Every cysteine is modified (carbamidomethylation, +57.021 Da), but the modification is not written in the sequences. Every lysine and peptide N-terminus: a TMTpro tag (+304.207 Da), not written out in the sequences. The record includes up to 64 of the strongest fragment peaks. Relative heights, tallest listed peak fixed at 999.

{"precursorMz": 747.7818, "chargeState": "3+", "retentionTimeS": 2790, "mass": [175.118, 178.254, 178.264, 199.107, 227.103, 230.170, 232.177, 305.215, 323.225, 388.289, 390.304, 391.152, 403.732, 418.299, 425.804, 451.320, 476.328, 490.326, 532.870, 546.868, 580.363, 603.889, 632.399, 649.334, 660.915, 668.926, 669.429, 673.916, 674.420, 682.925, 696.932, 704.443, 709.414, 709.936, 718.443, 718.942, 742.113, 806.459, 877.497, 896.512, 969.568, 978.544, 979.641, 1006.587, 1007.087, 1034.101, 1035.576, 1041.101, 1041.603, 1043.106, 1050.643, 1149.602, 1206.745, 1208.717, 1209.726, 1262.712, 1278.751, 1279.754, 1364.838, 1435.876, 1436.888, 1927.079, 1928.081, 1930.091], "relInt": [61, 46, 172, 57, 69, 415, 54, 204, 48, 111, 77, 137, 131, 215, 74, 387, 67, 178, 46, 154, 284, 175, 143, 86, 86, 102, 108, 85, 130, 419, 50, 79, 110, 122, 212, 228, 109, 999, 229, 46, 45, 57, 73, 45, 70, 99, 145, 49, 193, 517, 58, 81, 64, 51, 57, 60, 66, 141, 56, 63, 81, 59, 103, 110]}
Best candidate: LKELNGTAPEEK (99%)
Calculated mass: 2240.3198 Da
Precursor error: +1.7 ppm
Matched intensity: 56%
Taxon: Mus musculus
Observed mass: 2240.324 Da
Order taken from the database: P9-E10
Marked peaks:
  451.320 y1+
  580.363 y2+
  806.459 y4+
  403.732 y4++
  877.497 y5+
  978.544 y6+
  1149.602 y8+
  418.299 b1+
  425.804 b2++
  979.641 b3+
  490.326 b3++
  546.868 b4++
  603.889 b5++
  632.399 b6++
  1364.838 b7+
  682.925 b7++
  1435.876 b8+
  718.443 b8++
  673.916 b7-H2O++
  709.936 b8-NH3++
  390.304 a1+
  199.107 int(PE-CO)
  227.103 int(PE)
  305.215 intact tag
  674.420 b7-H2O++ M+1
  718.942 b8++ M+1
  1436.888 b8+ M+1

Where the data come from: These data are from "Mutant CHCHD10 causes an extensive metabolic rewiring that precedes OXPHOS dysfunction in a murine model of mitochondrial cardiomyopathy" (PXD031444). Sampled organism(s): Mus musculus. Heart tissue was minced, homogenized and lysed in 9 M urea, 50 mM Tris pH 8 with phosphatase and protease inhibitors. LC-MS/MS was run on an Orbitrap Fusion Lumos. Sample conditions: material: heart. Enzyme used for proteolysis: trypsin. Precursors were fragmented using HCD; instrument: Orbitrap Fusion Lumos.